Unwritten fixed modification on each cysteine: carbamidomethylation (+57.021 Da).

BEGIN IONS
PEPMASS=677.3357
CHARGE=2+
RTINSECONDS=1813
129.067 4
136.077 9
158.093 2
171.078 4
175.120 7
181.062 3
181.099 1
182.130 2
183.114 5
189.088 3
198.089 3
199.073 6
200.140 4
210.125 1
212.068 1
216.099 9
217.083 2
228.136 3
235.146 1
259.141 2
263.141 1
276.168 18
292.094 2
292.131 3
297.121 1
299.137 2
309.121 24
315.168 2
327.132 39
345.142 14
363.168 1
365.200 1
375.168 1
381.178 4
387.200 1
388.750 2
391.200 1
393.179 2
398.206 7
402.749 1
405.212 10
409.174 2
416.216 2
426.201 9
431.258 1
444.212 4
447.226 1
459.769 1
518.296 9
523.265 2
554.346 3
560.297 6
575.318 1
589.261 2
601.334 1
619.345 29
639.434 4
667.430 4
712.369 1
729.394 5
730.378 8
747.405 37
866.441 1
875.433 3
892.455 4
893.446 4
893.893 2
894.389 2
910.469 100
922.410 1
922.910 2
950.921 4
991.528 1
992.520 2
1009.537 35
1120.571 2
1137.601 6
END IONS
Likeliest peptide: ESQVYQTIETR
Estimated probability: 0.99
Next best: none
Modifications: none
Calculated mass: 1352.6572 Da
Intensity explained: 81%
Source protein: Tumor protein D54 isoform X1 (LOC113501754, A0A7E5WF38)
Protein's organism: Trichoplusia ni
Neutral mass: 1352.657 Da
Stretches of unproven order: E1-S2
Assigned peaks:
ion	m/z
imm(Y)	136.08
y1-17	158.09
y1	175.12
a2	189.09
int. SQ-18	198.09
b2-18	199.07
int. QV-28	200.14
int. SQ	216.10
b2	217.08
int. QV	228.14
int. VY-28	235.15
y2-17	259.14
int. VY	263.14
y2	276.17
int. YQ	292.13
int. SQV	315.17
b3-18	327.13
b3	345.14
y6-18^2	365.20
int. YQT-18	375.17
y3-18	387.20
int. QVY	391.20
int. YQT	393.18
y3	405.21
a4	416.22
b4-18	426.20
b4	444.21
y7-17^2	447.23
y4	518.30
y9-18^2	560.30
b5-18	589.26
y5-18	601.33
y5	619.35
y6-18	729.39
y6-17	730.38
y6	747.41
y7-18	892.46
y7-17	893.45
y7	910.47
y8-18	991.53
y8-17	992.52
y8	1009.54
y9-17	1120.57
y9	1137.60

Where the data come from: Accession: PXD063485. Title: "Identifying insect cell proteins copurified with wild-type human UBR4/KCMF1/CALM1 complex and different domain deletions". The biological source of the sample is Trichoplusia ni. Sample details: strain: High Five cells; material: purified recombinant human UBR4/KCMF1/CALM1 complex with copurified insect proteins; extract: HisTrap affinity and size-exclusion purification. Proteolysis: trypsin. The fragmentation method was HCD, and the measurements were made on Orbitrap Exploris 480.